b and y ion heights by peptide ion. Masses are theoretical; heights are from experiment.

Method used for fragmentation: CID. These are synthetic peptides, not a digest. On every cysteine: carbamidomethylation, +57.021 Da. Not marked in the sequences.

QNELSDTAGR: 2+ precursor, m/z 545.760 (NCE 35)
• 232.14 | 17 [y2]
• 243.11 | 8 [b2]
• 303.18 | 17 [y3]
• 372.15 | 8 [b3]
• 404.23 | 29 [y4]
• 485.24 | 8 [b4]
• 519.25 | 46 [y5]
• 606.28 | 100 [y6]
• 687.29 | 4 [b6]
• 719.37 | 29 [y7]
• 848.41 | 12 [y8]

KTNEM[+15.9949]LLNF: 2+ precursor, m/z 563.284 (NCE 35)
• 166.09 | 7 [y1]
• 280.13 | 44 [y2]
• 344.19 | 1 [b3]
• 367.18 | 3 [b6^2]
• 393.21 | 9 [y3]
• 423.72 | 16 [b7^2]
• 473.24 | 9 [b4]
• 480.74 | 70 [b8^2]
• 506.30 | 7 [y4]
• 620.27 | 8 [b5]
• 653.33 | 4 [y5]
• 733.35 | 25 [b6]
• 782.38 | 2 [y6]
• 846.44 | 100 [b7]
• 896.42 | 2 [y7]
• 960.48 | 45 [b8]

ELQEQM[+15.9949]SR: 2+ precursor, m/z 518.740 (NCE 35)
• 175.12 | 12 [y1]
• 243.13 | 5 [b2]
• 262.15 | 33 [y2]
• 269.13 | 5 [y4^2]
• 371.19 | 7 [b3]
• 397.68 | 38 [y6^2]
• 409.19 | 52 [y3]
• 454.22 | 19 [y7^2]
• 500.24 | 100 [b4]
• 537.24 | 79 [y4]
• 628.29 | 12 [b5]
• 666.29 | 86 [y5]
• 775.33 | 7 [b6]
• 794.35 | 21 [y6]
• 862.36 | 12 [b7]

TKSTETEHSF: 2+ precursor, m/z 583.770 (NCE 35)
• 230.15 | 28 [b2]
• 253.12 | 11 [y2]
• 317.18 | 4 [b3]
• 390.18 | 19 [y3]
• 418.23 | 4 [b4]
• 457.71 | 9 [b8^2]
• 501.23 | 53 [b9^2]
• 519.22 | 11 [y4]
• 533.25 | 8 [y9^2]
• 547.27 | 15 [b5]
• 620.27 | 17 [y5]
• 648.32 | 4 [b6]
• 749.31 | 6 [y6]
• 777.36 | 13 [b7]
• 850.36 | 19 [y7]
• 914.42 | 19 [b8]
• 937.39 | 100 [y8]